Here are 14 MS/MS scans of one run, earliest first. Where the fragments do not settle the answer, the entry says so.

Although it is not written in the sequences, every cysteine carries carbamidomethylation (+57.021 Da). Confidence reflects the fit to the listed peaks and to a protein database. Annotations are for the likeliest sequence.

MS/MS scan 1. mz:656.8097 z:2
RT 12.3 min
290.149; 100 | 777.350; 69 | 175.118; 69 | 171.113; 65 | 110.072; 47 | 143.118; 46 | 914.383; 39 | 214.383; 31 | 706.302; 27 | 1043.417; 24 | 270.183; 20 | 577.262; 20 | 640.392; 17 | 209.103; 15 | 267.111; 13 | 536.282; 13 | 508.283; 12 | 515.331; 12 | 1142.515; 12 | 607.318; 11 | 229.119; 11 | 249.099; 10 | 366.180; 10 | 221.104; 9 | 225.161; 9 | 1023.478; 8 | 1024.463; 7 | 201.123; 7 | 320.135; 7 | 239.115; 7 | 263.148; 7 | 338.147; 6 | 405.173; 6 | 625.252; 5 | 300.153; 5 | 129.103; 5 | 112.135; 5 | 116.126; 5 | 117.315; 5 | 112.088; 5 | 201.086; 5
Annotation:
| m/z | ion |
|---|---|
| 175.12 | y1 +R |
| 290.15 | y2 +D |
| 405.17 | y3 +D |
| 577.26 | y5 +TA |
| 706.30 | y6 +E |
| 777.35 | y7 +A |
| 914.38 | y8 +H |
| 1142.52 | y10 +VE |
| 171.11 | b2 +AV |
| 270.18 | b3 +V |
| 536.28 | b5 +EH |
| 607.32 | b6 +A |
| 1023.48 | b10 |
| 143.12 | a2 |
| 201.09 | int(AE) |
| 201.12 | int(VE-CO) |
| 209.10 | int(HA) |
| 229.12 | int(VE) |
| 239.12 | int(EH-CO) |
| 249.10 | int(EH-H2O) |
| 267.11 | int(EH) |
| 320.14 | int(EHA-H2O) |
| 338.15 | int(EHA) |
| 366.18 | int(VEH) |
| 110.07 | imm. H |
| 112.09 | imm. R-NH3 |
Ranking:
1. AVVEHAETADDR (very high, 99%)
Mods: none
Intensity explained: 80%

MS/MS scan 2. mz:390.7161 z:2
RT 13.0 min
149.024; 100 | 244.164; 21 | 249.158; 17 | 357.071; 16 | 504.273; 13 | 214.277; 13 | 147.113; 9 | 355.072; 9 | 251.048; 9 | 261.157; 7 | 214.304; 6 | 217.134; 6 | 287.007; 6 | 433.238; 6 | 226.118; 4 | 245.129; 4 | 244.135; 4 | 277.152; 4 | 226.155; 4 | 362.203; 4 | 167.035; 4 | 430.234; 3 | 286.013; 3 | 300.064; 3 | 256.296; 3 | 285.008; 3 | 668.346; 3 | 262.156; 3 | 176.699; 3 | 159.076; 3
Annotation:
| m/z | ion |
|---|---|
| 147.11 | y1 +K |
| 261.16 | y2 +N |
| 362.20 | y3 +T |
| 433.24 | y4 +A |
| 504.27 | y5 +A |
| 277.15 | b2 +LY |
| 249.16 | a2 |
Ranking:
1. LYAATNK (very high, 99%)
Mods: none
Intensity explained: 20%

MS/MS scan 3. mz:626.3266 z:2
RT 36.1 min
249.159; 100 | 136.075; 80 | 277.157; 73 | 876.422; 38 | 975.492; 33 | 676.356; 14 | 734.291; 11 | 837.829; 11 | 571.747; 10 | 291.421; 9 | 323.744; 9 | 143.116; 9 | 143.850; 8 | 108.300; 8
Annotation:
| m/z | ion |
|---|---|
| 676.36 | y6 |
| 876.42 | y8 +AE |
| 975.49 | y9 +V |
| 277.16 | b2 +IY |
| 249.16 | a2 |
| 136.08 | imm. Y |
Ranking:
1. IYVAESDLVDK (high, 90%)
Mods: none
Intensity explained: 82%
Protein match: Electron transfer flavoprotein subunit alpha (etfA, P9WNG9)
Organism: Mycobacterium tuberculosis

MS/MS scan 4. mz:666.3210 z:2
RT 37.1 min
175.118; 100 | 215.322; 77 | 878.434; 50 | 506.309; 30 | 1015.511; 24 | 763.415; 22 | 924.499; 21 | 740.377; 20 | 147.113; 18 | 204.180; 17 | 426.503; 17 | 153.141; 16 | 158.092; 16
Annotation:
| m/z | ion |
|---|---|
| 175.12 | y1 +R |
| 506.31 | y4 +ALF |
| 763.42 | y7 +AAD |
| 878.43 | y8 +D |
| 1015.51 | y9 +H |
| 158.09 | y1-NH3 |
Ranking:
1. STQHDAADALFR (high, 90%)
Mods: none
Intensity explained: 56%

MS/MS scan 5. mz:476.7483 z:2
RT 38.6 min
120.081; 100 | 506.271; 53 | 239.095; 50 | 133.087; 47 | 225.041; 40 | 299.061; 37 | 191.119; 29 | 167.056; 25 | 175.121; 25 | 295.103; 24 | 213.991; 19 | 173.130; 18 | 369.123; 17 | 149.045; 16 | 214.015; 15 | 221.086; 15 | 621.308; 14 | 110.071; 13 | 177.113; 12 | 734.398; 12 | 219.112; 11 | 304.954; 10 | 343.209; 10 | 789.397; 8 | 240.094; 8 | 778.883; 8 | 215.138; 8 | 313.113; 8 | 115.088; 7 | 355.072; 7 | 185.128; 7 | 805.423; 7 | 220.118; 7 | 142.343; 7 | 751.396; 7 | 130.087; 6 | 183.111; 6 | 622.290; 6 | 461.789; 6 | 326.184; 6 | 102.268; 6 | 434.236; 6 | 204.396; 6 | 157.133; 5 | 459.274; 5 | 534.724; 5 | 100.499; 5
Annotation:
| m/z | ion |
|---|---|
| 175.12 | y1 +R |
| 343.21 | y3 +PA |
| 506.27 | y4 +Y |
| 621.31 | y5 +D |
| 805.42 | y7 +AL |
| 219.11 | b2 +FA |
| 326.18 | y3-NH3 |
| 191.12 | a2 |
| 120.08 | imm. F |
Ranking:
1. FALDYPAR (very high, 99%)
Mods: none
Intensity explained: 33%
Protein match: 4,5:9,10-diseco-3-hydroxy-5,9,17-trioxoandrosta-1(10),2-diene-4-oate hydrolase (hsaD, P9WNH5)
Organism: Mycobacterium tuberculosis

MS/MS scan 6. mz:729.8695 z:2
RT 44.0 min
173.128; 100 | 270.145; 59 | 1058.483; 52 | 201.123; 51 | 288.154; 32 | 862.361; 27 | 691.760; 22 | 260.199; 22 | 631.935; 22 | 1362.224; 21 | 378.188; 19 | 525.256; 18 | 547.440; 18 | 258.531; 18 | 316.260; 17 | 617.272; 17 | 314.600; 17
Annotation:
| m/z | ion |
|---|---|
| 260.20 | y2 +IK |
| 1058.48 | y10 |
| 201.12 | b2 +TV |
| 288.15 | b3 +S |
| 270.15 | b3-H2O |
| 173.13 | a2 |
Ranking:
1. TVSLPVGADEDDIK (high, 90%)
Mods: none
Intensity explained: 59%
Protein match: Alpha-crystallin (hspX, P9WMK1)
Organism: Mycobacterium tuberculosis

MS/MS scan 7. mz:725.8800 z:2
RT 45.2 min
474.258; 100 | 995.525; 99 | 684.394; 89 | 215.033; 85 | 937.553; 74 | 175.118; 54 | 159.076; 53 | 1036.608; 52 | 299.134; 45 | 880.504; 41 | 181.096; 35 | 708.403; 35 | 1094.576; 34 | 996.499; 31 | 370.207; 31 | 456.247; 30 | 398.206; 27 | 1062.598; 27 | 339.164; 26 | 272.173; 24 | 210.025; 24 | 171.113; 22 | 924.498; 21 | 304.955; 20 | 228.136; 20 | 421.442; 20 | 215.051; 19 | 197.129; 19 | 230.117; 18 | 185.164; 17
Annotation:
| m/z | ion |
|---|---|
| 175.12 | y1 +R |
| 708.40 | y6 |
| 995.53 | y9 +ATD |
| 1094.58 | y10 +V |
| 159.08 | b2 +TG |
| 456.25 | b5 +PTV |
| 339.16 | b4-H2O |
| 228.14 | a3 |
Ranking:
1. TGPTVATDIYTVGR (high, 90%)
Mods: none
Intensity explained: 29%
Protein match: Serine/threonine-protein kinase PknG (pknG, P9WI73)
Organism: Mycobacterium tuberculosis

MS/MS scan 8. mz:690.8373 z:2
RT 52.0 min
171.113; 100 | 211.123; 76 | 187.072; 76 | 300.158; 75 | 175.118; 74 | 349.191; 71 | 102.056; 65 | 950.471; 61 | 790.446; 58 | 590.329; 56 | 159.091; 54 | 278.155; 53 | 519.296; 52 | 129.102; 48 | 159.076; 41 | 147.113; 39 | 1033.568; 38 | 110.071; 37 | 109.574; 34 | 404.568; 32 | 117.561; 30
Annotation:
| m/z | ion |
|---|---|
| 147.11 | y1 +K |
| 278.16 | y2 +M |
| 349.19 | y3 +A |
| 519.30 | y5 +GI |
| 590.33 | y6 +A |
| 790.45 | y8 +SL |
| 950.47 | y9 +C |
| 171.11 | b2 +LG |
| 300.16 | b3 +E |
| 129.10 | y1-H2O |
| 159.08 | int(GE-CO) |
| 187.07 | int(GE) |
| 102.06 | imm. E |
Ranking:
1. LGEMCSLAGIAMK (very high, 99%)
Mods: only the fixed ones
Intensity explained: 68%
Protein match: Phosphate-specific transport system accessory protein PhoU homolog 1 (phoU1, P9WI97)
Organism: Mycobacterium tuberculosis

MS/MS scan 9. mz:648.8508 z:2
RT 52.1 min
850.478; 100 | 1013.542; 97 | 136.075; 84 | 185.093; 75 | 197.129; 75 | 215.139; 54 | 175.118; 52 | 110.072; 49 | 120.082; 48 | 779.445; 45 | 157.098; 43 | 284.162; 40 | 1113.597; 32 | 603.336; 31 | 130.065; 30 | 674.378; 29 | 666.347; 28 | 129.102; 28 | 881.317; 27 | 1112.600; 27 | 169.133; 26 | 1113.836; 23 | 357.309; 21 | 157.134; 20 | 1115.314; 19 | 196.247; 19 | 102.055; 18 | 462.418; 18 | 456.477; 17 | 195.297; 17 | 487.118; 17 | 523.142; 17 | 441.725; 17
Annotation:
| m/z | ion |
|---|---|
| 175.12 | y1 +R |
| 666.35 | y5 |
| 779.45 | y6 +L |
| 850.48 | y7 +A |
| 1013.54 | y8 +Y |
| 1112.60 | y9 +V |
| 185.09 | b2 +SP |
| 284.16 | b3 +V |
| 157.10 | a2 |
| 169.13 | int(PV-CO) |
| 197.13 | int(PV) |
| 136.08 | imm. Y |
| 1113.60 | y9 M+1 |
Ranking:
1. SPVYALINTYR (very high, 99%)
Mods: none
Intensity explained: 58%

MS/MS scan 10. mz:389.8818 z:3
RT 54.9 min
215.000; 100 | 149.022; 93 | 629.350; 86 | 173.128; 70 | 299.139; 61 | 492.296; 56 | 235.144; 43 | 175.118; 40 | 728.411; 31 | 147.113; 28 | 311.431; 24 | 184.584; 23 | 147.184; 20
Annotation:
| m/z | ion |
|---|---|
| 175.12 | y1 +R |
| 492.30 | y4 +GFL |
| 629.35 | y5 +H |
| 728.41 | y6 +V |
Ranking:
1. LYYVHGFLR (very high, 99%)
Mods: none
Intensity explained: 32%
Protein match: Mycothiol S-conjugate amidase (mca, P9WJN1)
Organism: Mycobacterium tuberculosis

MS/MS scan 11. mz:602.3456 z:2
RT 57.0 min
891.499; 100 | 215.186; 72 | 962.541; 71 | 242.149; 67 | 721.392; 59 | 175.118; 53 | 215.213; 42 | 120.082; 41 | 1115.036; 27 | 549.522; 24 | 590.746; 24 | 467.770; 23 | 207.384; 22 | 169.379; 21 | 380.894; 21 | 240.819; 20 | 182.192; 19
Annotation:
| m/z | ion |
|---|---|
| 175.12 | y1 +R |
| 721.39 | y6 |
| 891.50 | y8 +GL |
| 962.54 | y9 +A |
| 242.15 | b3 +AAV |
| 120.08 | imm. F |
Ranking:
1. AAVAGLFAQLSR (high, 90%)
Mods: none
Intensity explained: 55%
Protein match: Putative inactive phenolphthiocerol synthesis polyketide synthase type I Pks1 (pks1, P96285)
Organism: Mycobacterium tuberculosis

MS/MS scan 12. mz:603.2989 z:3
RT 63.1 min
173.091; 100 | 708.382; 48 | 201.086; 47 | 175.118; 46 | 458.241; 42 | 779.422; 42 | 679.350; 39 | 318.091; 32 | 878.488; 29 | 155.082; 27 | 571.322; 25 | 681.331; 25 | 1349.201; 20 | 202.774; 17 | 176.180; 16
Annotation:
| m/z | ion |
|---|---|
| 175.12 | y1 +R |
| 458.24 | y4 +PAD |
| 571.32 | y5 +L |
| 708.38 | y6 +H |
| 779.42 | y7 +A |
| 878.49 | y8 +V |
| 201.09 | b2 +AE |
| 173.09 | a2 |
Ranking:
1. AESDDLDALVAHLPADR (high, 90%)
Mods: none
Intensity explained: 68%
Protein match: Uncharacterized protein Rv0036c (Rv0036c, P9WM91)
Organism: Mycobacterium tuberculosis

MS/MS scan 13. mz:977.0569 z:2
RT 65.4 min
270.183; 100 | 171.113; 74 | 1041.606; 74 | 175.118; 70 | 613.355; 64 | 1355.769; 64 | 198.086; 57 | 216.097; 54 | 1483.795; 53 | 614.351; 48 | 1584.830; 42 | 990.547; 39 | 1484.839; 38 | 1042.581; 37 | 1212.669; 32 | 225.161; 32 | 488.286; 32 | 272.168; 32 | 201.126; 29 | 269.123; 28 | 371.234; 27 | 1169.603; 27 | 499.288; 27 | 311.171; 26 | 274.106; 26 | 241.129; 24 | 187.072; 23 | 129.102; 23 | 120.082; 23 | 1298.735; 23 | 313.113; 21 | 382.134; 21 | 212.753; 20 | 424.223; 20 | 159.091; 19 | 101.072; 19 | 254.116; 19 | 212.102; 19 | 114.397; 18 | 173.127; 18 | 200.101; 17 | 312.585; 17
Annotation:
| m/z | ion |
|---|---|
| 175.12 | y1 +R |
| 488.29 | y4 +ELA |
| 1041.61 | y10 |
| 1298.74 | y13 +SGI |
| 1355.77 | y14 +G |
| 1483.80 | y16 +GA |
| 171.11 | b2 +VA |
| 270.18 | b3 +V |
| 198.09 | int(AGS-H2O) |
| 216.10 | int(AGS) |
| 101.07 | imm. Q |
Ranking:
1. VAVVTGAGSGIGQALAIELAR (high, 90%)
Mods: none
Intensity explained: 42%

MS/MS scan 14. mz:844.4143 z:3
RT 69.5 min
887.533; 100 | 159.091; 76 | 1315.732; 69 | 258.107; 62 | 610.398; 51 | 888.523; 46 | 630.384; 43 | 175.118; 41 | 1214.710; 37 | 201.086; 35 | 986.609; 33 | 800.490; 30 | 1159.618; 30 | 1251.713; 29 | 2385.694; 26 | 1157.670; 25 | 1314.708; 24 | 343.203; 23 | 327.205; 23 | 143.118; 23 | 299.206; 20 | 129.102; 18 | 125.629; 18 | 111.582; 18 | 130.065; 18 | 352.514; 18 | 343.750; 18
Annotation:
| m/z | ion |
|---|---|
| 175.12 | y1 +R |
| 630.38 | y6 |
| 800.49 | y8 +GI |
| 887.53 | y9 +S |
| 986.61 | y10 +V |
| 159.09 | imm. W |
Ranking:
1. YVAHWDDTGQADWVSGIGATLIR (low, 60%)

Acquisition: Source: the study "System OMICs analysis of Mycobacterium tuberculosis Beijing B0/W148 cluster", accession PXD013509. The sample originates from Mycobacterium tuberculosis. The sample: material: cells; medium: Middlebrook 7H9 with OADC; extract: whole-cell lysate, in-gel trypsin digest. Digestion protease: trypsin. Spectra were acquired on Q Exactive.